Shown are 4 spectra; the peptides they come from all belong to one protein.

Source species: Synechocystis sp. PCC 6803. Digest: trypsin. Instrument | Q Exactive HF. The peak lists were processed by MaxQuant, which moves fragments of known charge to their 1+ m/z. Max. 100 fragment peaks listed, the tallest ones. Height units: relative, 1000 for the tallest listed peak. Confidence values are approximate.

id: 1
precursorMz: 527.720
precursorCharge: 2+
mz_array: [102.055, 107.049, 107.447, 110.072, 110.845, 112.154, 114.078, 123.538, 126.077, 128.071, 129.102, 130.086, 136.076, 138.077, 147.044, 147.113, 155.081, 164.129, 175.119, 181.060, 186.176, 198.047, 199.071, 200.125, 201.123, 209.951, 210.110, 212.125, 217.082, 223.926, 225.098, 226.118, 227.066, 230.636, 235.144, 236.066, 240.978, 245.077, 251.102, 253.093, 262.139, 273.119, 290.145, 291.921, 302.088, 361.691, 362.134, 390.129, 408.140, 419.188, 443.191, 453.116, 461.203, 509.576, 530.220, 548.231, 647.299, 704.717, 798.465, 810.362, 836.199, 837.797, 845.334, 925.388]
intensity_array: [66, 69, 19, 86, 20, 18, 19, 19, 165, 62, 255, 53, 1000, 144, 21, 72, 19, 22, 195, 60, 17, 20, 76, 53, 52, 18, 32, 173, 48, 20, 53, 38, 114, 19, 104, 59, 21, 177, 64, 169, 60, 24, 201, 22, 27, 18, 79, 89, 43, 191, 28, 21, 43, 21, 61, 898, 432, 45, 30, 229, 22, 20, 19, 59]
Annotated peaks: Y immonium = 136.076, y4 = 548.231, y5 = 647.299, y6 = 810.362, y2 = 290.145, y1 = 175.119, y3 = 419.188, b2 = 245.077, b2-H2O = 227.066, b3-H2O = 390.129, a1 = 102.055, y4-H2O = 530.220, y7 = 925.388, a2 = 217.082, b3 = 408.140, y2-NH3 = 273.119
Peptide matches:
1. EDYVEEDR (99%)

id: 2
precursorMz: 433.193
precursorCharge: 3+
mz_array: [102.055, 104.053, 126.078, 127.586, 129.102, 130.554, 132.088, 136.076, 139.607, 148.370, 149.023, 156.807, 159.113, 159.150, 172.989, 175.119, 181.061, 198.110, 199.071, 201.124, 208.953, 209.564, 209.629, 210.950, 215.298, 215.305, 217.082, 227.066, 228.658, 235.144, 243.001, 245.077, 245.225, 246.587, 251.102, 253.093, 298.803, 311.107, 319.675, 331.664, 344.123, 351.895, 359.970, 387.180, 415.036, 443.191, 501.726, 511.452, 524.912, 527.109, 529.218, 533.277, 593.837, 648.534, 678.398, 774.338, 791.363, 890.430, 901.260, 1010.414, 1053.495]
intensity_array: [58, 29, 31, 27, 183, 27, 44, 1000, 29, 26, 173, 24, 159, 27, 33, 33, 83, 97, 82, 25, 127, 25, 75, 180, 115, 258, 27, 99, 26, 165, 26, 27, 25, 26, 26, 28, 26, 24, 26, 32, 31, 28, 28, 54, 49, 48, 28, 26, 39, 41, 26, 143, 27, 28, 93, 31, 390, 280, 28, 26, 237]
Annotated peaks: Y immonium = 136.076, y6 = 791.363, y7 = 890.430, y8 = 1053.495, y4 = 533.277, b2-H2O = 227.066, y3++ = 209.629, a1 = 102.055, y6-H2O++ = 387.180, y1 = 175.119, y5++ = 331.664, y6-NH3 = 774.338, b2 = 245.077, a2 = 217.082
Peptide matches:
1. EDYVEEDRSR (99%)

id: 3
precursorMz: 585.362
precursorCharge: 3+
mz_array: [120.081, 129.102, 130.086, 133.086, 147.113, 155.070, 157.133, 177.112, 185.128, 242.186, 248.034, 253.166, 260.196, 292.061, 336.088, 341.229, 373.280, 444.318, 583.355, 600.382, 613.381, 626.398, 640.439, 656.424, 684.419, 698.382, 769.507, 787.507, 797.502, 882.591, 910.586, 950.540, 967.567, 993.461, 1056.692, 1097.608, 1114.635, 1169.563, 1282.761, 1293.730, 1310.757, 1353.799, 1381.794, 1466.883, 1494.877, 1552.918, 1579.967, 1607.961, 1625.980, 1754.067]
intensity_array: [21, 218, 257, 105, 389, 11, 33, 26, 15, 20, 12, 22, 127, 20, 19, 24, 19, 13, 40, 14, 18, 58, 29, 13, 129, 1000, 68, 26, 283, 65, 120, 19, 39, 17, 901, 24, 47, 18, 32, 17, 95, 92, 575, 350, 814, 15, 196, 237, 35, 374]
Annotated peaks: b6 = 698.382, y9 = 1056.692, b13 = 1494.877, b12 = 1381.794, y1 = 147.113, p = 1754.067, a13 = 1466.883, y1-NH3 = 130.086, b14 = 1607.961, y1-H2O = 129.102, a14 = 1579.967, y2 = 260.196, b11 = 1310.757, a12 = 1353.799, b9 = 1114.635, b5 = 583.355, b8 = 967.567, a2 = 157.133, y11-H2O = 1282.761, y6 = 640.439, y7 = 787.507, b3 = 341.229, b9-NH3 = 1097.608, F immonium = 120.081, y2-H2O = 242.186, b8-NH3 = 950.540, y3 = 373.280, b11-NH3 = 1293.730, b2 = 185.128, y13-NH3 = 1552.918, y4 = 444.318
Peptide matches:
1. ALRLEDIRFPVALIK (99%)

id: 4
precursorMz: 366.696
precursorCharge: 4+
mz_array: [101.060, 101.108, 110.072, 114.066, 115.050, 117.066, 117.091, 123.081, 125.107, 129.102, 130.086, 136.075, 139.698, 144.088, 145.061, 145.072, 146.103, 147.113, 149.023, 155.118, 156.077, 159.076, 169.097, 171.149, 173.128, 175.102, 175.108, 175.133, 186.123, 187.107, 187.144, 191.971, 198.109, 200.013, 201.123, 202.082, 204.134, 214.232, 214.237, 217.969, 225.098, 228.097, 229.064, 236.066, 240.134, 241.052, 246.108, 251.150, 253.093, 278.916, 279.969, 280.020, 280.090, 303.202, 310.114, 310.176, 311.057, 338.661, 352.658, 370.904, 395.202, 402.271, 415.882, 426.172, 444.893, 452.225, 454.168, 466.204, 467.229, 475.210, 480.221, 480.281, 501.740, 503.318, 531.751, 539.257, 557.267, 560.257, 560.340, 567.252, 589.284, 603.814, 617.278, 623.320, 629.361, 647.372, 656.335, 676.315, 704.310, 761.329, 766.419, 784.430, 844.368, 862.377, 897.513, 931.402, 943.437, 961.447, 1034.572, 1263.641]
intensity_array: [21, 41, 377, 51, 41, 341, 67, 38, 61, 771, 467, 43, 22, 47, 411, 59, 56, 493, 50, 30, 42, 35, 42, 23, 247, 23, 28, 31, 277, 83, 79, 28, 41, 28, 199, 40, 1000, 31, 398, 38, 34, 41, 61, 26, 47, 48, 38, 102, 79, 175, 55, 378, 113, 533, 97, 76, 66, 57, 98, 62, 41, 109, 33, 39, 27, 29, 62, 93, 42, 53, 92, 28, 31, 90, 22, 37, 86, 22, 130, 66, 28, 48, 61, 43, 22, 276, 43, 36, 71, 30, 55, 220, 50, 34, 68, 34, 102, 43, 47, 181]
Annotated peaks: y2 = 204.134, y1-H2O = 129.102, y3 = 303.202, y1 = 147.113, y1-NH3 = 130.086, int SG = 145.061, H immonium = 110.072, int SG-CO = 117.066, y2-H2O = 186.123, y7 = 647.372, a2 = 173.128, y8 = 784.430, b2 = 201.123, y13 = 1263.641, y6 = 560.340, y4 = 402.271, int HL = 251.150, b10-H2O = 943.437, int GDH = 310.114, y5 = 503.318, y2-NH3 = 187.107, int DH = 253.093, y9 = 897.513, b6 = 567.252, y8-H2O = 766.419, y12++ = 603.814, y10 = 1034.572, b3-H2O = 240.134, y13-H2O++ = 623.320, b10 = 961.447, int LHSG = 395.202, K immonium = 101.108, int GG = 115.050, int SGT-H2O = 228.097, int SGG = 202.082, int SGT = 246.108, a6 = 539.257, int GT = 159.076, int HS = 225.098, y7-H2O = 629.361, b11++ = 531.751
Peptide matches:
1. LSGGDHLHSGTVVGK (99%)

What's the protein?
Ribulose bisphosphate carboxylase large chain (cbbL, P54205).

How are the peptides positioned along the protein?
ALRLEDIRFPVALIK (127-141), LSGGDHLHSGTVVGK (315-329), EDYVEEDR (346-353), EDYVEEDRSR (346-355).

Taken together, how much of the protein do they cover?
The coverage comes to 40 of 470 residues, or 9%.